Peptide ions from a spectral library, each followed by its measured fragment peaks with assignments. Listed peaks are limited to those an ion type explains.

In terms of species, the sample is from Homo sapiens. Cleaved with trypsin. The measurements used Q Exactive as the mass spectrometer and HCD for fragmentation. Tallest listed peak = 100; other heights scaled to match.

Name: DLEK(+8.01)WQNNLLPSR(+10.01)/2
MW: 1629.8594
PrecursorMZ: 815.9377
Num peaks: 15
159.092 18 W immonium
185.127 10 y1
201.122 61 a2
229.117 24 b2
248.148 44 int(EK(+8.01)-H2O)
266.158 6 int(EK(+8.01))
358.160 9 b3
369.211 100 y3
482.295 23 y4
637.358 6 y10++
709.418 9 y6
823.456 29 y7
951.510 42 y8
1137.602 55 y9
1273.693 7 y10
Probability correct: 0.99

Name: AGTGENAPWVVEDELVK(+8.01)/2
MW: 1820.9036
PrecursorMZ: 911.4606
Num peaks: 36
102.055 9 E immonium
137.116 29 y1-H2O
141.066 10 int(GT-H2O)
155.127 22 y1
159.076 10 int(GT)
159.092 18 W immonium
186.088 8 int(NA)
187.072 13 int(GE)
212.103 8 b3-H2O
244.092 9 int(EN)
254.195 10 y2
269.125 12 b4-H2O
284.139 24 int(PW)
301.113 11 int(GEN)
358.162 7 int(DEL)
367.280 8 y3
372.152 10 int(GENA)
383.208 27 int(PWV)
398.167 17 b5-H2O
416.177 8 b5
482.274 13 int(PWVV)
487.205 7 int(EDEL)
496.322 15 y4
513.194 16 b6-NH3
530.218 9 b6
583.246 25 b7-H2O
584.236 17 b7-NH3
601.257 23 b7
726.342 12 int(PWVVED)
740.391 22 y6
839.462 35 y7
938.532 20 y8
1124.614 10 y9
1221.659 100 y10
1292.701 17 y11
1406.739 10 y12
Probability correct: 0.99